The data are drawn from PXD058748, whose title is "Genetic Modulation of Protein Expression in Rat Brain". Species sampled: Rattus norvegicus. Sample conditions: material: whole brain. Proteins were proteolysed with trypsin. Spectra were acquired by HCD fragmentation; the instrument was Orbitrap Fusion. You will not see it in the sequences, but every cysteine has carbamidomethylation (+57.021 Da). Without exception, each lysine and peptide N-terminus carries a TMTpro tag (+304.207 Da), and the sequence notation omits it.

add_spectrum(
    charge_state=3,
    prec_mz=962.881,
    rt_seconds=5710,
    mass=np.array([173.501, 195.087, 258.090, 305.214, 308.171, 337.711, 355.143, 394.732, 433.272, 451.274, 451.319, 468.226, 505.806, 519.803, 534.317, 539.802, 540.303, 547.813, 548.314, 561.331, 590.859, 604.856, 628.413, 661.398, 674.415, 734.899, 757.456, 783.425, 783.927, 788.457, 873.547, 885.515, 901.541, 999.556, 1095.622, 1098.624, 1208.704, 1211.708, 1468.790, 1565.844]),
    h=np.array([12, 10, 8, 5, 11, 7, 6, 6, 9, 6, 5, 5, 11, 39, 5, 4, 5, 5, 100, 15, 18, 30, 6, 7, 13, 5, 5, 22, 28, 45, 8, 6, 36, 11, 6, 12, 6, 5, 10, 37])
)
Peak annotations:
| m/z | ion |
|---|---|
| 628.413 | y5 |
| 757.456 | y6 +E |
| 885.515 | y7 +Q |
| 999.556 | y8 +N |
| 1098.624 | y9 +V |
| 1211.708 | y10 +I |
| 1468.790 | y12 +PC |
| 734.899 | y12++ |
| 1565.844 | y13 +P |
| 783.425 | y13++ |
| 433.272 | b1 +Q |
| 561.331 | b2 +Q |
| 674.415 | b3 +L |
| 788.457 | b4 +N |
| 901.541 | b5 +I |
| 519.803 | b6++ +H |
| 1095.622 | b7 +G |
| 548.314 | b7++ |
| 1208.704 | b8 +L |
| 604.856 | b8++ |
| 661.398 | b9++ +L |
| 539.802 | b7-NH3++ |
| 873.547 | a5 |
| 195.087 | HG internal |
| 258.090 | PC internal |
| 308.171 | IHG internal |
| 355.143 | PPC internal |
| 468.226 | LPPC internal |
| 305.214 | tag ion |
| 540.303 | b7-NH3++ iso1 |
| 783.927 | y13++ iso1 |
Sequence: QQLNIHGLLPPCIVNQEIQVLR (confidence 0.99)
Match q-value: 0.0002